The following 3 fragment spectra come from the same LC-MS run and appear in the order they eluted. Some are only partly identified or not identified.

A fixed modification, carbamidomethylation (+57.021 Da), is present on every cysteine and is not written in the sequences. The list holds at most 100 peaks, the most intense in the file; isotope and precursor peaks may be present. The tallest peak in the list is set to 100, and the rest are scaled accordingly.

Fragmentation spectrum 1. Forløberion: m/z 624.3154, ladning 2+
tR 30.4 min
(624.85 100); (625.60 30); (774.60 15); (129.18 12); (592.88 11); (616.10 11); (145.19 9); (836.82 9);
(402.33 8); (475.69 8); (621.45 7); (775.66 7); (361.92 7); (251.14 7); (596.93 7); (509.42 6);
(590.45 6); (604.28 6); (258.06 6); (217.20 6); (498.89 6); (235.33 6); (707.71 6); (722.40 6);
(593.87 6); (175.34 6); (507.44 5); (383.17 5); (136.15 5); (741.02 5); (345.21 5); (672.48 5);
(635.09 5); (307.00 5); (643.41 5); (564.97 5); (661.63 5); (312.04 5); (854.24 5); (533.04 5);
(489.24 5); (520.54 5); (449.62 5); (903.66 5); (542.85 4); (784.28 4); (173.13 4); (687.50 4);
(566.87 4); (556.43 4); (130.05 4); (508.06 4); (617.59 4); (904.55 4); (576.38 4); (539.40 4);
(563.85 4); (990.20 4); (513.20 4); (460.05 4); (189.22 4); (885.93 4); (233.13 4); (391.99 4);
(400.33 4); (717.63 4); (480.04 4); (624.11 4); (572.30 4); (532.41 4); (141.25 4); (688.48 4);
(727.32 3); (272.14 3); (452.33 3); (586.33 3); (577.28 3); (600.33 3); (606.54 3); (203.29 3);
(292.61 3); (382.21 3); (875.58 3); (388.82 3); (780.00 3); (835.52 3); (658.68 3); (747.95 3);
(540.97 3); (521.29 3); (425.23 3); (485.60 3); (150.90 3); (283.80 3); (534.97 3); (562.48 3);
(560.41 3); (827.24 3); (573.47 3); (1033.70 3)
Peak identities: no assignments
Proposed peptide: not identified
Observed mass: 1246.616 Da

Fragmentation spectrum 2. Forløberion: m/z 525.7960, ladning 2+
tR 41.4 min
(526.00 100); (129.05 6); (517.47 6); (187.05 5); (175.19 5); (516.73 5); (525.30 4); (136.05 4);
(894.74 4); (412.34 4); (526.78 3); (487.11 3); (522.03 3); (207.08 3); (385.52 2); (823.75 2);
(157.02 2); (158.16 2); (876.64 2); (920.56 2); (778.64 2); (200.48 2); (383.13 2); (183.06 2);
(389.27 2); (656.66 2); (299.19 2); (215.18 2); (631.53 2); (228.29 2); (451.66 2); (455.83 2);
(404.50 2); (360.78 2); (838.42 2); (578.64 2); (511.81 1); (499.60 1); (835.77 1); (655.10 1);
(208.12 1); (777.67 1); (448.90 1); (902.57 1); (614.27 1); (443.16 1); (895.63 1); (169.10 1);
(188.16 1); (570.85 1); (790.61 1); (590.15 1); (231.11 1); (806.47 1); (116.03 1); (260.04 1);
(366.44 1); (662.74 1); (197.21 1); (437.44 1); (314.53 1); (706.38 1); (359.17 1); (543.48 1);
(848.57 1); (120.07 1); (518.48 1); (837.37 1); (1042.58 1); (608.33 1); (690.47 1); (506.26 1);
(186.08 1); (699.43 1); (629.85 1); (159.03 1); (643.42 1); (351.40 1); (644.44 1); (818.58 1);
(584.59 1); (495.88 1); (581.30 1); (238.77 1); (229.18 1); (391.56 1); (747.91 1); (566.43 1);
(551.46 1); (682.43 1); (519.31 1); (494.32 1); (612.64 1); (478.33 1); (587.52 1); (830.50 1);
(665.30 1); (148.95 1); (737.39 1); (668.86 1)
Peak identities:
175.19	y1
516.73	precursor-H2O 2+
894.74	y8
412.34	y7 2+
823.75	y7
876.64	b8
200.48	a2
228.29	b2
777.67	b7
895.63	y8 M+1
543.48	b5
120.07	Imm-F
690.47	b6
Proposed peptide: RAPAFFSVR 70%
Observed mass: 1049.577 Da

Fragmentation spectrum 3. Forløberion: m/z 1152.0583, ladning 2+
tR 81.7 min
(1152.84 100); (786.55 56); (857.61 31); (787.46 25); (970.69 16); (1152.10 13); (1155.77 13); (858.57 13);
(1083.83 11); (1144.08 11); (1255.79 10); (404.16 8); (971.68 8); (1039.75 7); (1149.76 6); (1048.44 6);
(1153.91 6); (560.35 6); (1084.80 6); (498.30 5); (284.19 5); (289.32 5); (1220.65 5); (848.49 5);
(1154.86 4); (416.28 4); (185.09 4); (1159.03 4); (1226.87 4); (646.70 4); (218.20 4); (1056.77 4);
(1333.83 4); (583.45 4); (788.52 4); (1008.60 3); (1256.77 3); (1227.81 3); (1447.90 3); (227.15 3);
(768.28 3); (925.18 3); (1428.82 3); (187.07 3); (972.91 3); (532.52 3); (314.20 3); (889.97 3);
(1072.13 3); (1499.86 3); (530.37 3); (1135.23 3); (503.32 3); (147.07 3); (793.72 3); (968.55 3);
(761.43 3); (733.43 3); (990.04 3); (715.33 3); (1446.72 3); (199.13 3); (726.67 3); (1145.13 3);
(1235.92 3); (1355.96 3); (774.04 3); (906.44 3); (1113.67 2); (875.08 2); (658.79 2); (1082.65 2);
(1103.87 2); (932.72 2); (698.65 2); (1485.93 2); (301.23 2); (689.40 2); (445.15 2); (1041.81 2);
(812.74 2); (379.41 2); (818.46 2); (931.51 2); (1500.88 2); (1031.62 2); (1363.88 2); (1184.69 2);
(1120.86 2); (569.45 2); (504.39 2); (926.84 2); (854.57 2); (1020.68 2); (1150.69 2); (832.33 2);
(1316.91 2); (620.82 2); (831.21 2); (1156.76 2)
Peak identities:
786.55	y6-H2O
857.61	y7-H2O
787.46	y6-H2O M+1
858.57	y7-H2O M+1
1083.83	y9
1149.76	b11
1084.80	y9 M+1
498.30	b5-H2O
1220.65	b12
1428.82	b14
1499.86	b15
733.43	y5
1485.93	y13
818.46	b8
1500.88	b15 M+1
1150.69	b11 M+1
Proposed peptide: ASQKTQSSPSFAHAAACQNRR 65%
Observed mass: 2302.102 Da

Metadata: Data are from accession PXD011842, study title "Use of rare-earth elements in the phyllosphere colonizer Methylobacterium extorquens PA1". The sample under study is from Methylorubrum extorquens PA1. Recorded for this sample: strain: PA1; material: bacterial cells. Proteins were subjected to digestion with trypsin. For these measurements the instrument was Orbitrap Fusion and fragmentation was done by HCD. Fragment tolerance: 0.5 m/z.